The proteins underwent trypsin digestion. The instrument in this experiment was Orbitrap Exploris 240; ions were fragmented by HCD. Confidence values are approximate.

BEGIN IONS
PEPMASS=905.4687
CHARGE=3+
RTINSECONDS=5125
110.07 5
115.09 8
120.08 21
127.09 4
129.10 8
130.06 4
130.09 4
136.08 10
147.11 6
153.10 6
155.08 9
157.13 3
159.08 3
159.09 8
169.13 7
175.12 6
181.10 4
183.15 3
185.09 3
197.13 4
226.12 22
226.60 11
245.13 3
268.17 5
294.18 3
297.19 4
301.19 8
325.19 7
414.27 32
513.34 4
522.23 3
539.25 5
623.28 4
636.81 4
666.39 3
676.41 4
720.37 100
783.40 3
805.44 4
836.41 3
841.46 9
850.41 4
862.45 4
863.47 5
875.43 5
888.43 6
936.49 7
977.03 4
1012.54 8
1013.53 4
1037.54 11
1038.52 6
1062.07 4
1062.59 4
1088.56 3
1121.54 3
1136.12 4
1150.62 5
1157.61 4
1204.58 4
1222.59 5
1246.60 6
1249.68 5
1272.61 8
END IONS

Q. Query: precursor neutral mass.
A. 2713.384 Da [(m/z − 1.00728) × 3].

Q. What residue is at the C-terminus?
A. That is lysine (K).

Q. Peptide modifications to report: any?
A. No.

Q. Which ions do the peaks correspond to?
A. y4 (414.27), y9 (1037.54), Y immonium (136.08), W immonium (159.09), y1-18 (129.10), int(PQV) (325.19), y8 (936.49), a2 (169.13), y1 (147.11), int(PGI) (268.17), y10 (1150.62), b7 (875.43), b10-18 (1222.59), y11 (1249.68), y7 (805.44), y5 (513.34), y6 (676.41), b2 (197.13), y1-17 (130.09), b9-18 (1121.54)

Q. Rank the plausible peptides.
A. VPSIYWEYTTPQVLTMEYVPGIK (0.99)